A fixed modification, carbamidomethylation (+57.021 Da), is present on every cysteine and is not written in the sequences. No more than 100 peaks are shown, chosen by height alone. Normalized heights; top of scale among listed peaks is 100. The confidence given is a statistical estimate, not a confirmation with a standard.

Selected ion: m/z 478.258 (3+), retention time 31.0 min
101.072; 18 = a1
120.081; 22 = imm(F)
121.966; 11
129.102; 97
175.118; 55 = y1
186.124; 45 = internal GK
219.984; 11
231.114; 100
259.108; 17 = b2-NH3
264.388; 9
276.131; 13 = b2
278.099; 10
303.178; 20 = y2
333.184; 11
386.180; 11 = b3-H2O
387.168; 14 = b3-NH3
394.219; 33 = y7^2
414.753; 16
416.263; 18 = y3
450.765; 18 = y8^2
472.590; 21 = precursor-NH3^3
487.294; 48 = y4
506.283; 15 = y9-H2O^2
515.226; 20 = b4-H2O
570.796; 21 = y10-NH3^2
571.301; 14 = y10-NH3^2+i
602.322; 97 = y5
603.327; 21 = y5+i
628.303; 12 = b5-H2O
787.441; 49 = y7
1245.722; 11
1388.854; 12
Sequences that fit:
1. QFQELGKDALQR (99%)
Intensity explained: 68%
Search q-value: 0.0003
Protein match: Afamin (Afm, P36953)
Residues: 418-429
Taxon: Rattus norvegicus
Neutral mass: 1431.752 Da
Order taken from the database: Q1-F2, Q3-E4, G6-K7

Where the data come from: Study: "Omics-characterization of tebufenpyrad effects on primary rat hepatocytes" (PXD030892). Sample source (organism): Rattus norvegicus. The study examines how the pesticide and mitochondrial complex I inhibitor tebufenpyrad affects liver cells using proteomics. Primary rat hepatocytes were exposed for 24 hours to tebufenpyrad or a DMSO solvent control in triplicate, and both cell lysates and culture media (secretome) were analysed. The sample: treatment: vehicle (DMSO); dose: 0 µM (1% DMSO); time: 24 h. Peptides were generated by digestion with trypsin. Instrument of acquisition: Q Exactive.